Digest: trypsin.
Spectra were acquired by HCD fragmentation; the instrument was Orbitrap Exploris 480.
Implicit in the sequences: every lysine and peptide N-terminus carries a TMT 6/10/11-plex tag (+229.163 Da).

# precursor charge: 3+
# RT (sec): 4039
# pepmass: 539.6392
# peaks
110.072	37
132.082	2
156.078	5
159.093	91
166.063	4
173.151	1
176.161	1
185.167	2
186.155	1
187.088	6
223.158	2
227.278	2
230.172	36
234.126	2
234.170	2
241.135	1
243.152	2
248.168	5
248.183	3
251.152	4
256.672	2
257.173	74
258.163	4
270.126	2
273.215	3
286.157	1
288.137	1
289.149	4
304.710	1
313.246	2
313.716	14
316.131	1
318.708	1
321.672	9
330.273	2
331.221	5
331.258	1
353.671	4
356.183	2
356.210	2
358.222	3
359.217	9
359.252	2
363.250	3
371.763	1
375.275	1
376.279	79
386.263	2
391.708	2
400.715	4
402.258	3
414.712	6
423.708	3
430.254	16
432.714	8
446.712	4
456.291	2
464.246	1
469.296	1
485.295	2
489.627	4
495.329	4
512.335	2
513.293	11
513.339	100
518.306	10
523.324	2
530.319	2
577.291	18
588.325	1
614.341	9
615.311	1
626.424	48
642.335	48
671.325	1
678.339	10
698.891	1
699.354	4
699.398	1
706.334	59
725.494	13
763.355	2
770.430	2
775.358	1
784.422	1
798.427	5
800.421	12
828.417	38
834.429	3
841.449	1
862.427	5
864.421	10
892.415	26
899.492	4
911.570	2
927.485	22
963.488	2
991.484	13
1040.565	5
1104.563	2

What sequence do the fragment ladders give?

Precursor m/z = 539.6392, charge = 3+, neutral mass = 1615.896 Da.

Beginning at water plus a proton (19.018), read the y ions from the C-terminus:
y1 376.279: +357.261 = K(+229.16)
y2 513.339: +137.060 = H
y3 626.424: +113.085 = L/I
y4 725.494: +99.070 = V
y5 911.570: +186.076 = W
Step from the final y ion to the whole peptide (MH+): 705.33 = a gap that this step does not resolve

For the b series, read from the N-terminus and start from a proton (1.007):
b1 359.217: +358.210 = E with the terminal +229.16
b2 430.254: +71.037 = A
b3 577.291: +147.037 = M(+15.99)
b4 706.334: +129.043 = E
b5 892.415: +186.081 = W
b6 991.484: +99.069 = V
b7 1104.563: +113.079 = L/I
MH+ - H2O - last b ion: 494.33 = a gap that may be H + K(+229.16) (this step gives no order)

The match is EAM[+15.9949]EWVIHK (calculated mass 1615.880 Da). The masses do not tell L from I, so that choice is not read from the ladders.

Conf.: firm, 99%
Annotation:
376.279: y1
513.339: y2
257.173: y2 2+
626.424: y3
313.716: y3 2+
725.494: y4
363.250: y4 2+
911.570: y5
456.291: y5 2+
359.217: b1
430.254: b2
577.291: b3
706.334: b4
892.415: b5
991.484: b6
1104.563: b7
359.252: y1-NH3
495.329: y2-H2O
513.293: b3-CH4SO
642.335: b4-CH4SO
828.417: b5-CH4SO
927.485: b6-CH4SO
1040.565: b7-CH4SO
331.221: a1
402.258: a2
678.339: a4
864.421: a5
963.488: a6
518.306: prec-CH4SO 3+
223.158: internal IH-CO
251.152: internal IH
258.163: internal WV-CO
286.157: internal WV
288.137: internal EW-CO
316.131: internal EW
110.072: Imm-H
159.093: Imm-W
230.172: tag ion